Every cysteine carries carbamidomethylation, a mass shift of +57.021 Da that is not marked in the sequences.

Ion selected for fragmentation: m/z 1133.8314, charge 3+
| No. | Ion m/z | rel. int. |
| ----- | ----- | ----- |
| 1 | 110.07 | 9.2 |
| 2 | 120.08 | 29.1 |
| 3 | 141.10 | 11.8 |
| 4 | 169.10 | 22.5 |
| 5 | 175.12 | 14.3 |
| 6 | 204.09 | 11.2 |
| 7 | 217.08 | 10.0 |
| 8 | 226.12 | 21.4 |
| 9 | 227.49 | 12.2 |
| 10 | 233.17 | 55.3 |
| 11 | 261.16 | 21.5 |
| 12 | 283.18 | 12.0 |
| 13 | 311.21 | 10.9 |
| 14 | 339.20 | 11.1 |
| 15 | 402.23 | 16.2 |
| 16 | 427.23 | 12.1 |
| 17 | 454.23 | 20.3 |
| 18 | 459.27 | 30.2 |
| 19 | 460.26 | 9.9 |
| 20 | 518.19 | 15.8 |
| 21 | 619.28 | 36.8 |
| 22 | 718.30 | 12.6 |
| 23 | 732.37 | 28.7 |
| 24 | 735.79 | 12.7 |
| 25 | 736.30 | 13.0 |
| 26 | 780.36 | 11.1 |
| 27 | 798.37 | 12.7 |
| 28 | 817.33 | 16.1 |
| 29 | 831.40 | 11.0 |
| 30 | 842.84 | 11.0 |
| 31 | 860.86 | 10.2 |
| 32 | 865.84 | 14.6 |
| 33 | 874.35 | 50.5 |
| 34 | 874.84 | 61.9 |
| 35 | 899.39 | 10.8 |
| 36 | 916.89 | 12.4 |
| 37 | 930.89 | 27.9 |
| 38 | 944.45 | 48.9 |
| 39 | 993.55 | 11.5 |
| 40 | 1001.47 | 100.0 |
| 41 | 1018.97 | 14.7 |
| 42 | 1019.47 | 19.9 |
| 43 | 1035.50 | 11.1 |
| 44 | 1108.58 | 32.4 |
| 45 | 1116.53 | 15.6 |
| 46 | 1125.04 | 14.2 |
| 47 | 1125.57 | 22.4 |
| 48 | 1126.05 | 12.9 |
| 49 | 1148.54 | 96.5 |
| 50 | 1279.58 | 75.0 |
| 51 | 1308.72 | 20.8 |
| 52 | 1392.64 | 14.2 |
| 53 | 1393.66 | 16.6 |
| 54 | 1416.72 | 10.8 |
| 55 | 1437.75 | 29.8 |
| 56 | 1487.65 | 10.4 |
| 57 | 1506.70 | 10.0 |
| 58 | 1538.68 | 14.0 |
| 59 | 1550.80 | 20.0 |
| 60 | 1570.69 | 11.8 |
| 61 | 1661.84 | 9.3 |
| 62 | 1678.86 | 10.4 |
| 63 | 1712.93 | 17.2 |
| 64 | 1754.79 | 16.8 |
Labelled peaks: 402.23: y4, 619.28: y6 +CG, 732.37: y7 +I, 944.45: y9 +PD, 1001.47: y10 +G, 1148.54: y11 +F, 1279.58: y12 +M, 1392.64: y13 +I, 1506.70: y14 +N, 261.16: b2 +LF, 233.17: a2, 226.12: int. PAG, 339.20: int. PAGL, 454.23: int. PAGLD, 110.07: immonium H, 120.08: immonium F
Sequences that fit:
1. LFPAGLDQTDM(ox)HGDSEYNIMFGPDICGPGTK [probable, 90%]
Elemental formula: C147H219N37O50S3 | Theoretical neutral mass: 3398.4894 Da | Precursor error: -5.0 ppm | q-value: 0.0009 | Source protein: Calreticulin (CALR, P52193) | Position in protein: 112-142 | Neutral mass: 3398.472 Da

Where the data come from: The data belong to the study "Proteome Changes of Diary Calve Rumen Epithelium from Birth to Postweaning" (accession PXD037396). Species sampled: Bos taurus. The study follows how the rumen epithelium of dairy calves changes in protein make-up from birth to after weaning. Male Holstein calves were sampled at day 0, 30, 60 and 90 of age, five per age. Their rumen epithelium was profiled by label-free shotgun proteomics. Enzyme used for proteolysis: trypsin. How were the spectra acquired? On Q Exactive HF, using HCD.